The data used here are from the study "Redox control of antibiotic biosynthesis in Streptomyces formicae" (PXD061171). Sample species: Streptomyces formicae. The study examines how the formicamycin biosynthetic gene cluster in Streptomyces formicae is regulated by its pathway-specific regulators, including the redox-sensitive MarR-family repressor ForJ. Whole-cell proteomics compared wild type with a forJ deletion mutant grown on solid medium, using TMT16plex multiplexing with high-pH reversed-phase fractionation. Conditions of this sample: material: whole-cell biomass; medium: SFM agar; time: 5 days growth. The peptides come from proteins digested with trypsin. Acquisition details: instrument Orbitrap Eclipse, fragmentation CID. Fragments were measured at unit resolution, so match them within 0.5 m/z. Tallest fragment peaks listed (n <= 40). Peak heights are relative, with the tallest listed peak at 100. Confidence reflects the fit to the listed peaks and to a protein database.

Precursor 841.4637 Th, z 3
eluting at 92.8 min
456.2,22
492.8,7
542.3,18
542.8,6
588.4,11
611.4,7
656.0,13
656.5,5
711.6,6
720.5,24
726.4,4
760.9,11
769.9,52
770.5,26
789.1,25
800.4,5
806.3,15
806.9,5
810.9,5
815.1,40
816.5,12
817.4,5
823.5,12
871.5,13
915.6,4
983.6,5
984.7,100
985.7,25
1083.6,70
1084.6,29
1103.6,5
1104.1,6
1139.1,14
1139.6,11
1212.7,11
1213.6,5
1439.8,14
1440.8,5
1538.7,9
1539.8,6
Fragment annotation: 816.5 -> y(8) | 915.6 -> y(9) +V | 1083.6 -> y(11) +PA | 542.8 -> y(11)^2 | 1212.7 -> y(12) +E | 1538.7 -> y(16) | 769.9 -> y(16)^2 | 588.4 -> b(3) +(+304.21)-LGL | 800.4 -> b(5) +PD | 871.5 -> b(6) +A | 984.7 -> b(7) +L | 492.8 -> b(7)^2 | 656.0 -> b(11)^2 | 1439.8 -> b(12) +E | 720.5 -> b(12)^2 | 1104.1 -> b(20)^2 | 1139.1 -> b(21)^2 +A | 760.9 -> y(16)-H2O^2 | 711.6 -> b(12)-H2O^2 | 985.7 -> b(7) isotope | 1084.6 -> y(11) isotope | 1213.6 -> y(12) isotope | 1440.8 -> b(12) isotope | 1539.8 -> y(16) isotope
Top hit: (+304.21)-LGLPDALPTGAEPAVDAAELAAR (very likely)
Theoretical neutral mass: 2521.3713 Da | Intensity explained: 69% | Protein match: O-methyltransferase (KY5_8024, A0A291QN97) | Position in protein: 265-287 | Taxon: Streptomyces formicae | Residues whose order the peaks leave open: L1-L3, P4-D5, P8-A11, P13-A14, D16-L20, A22-R23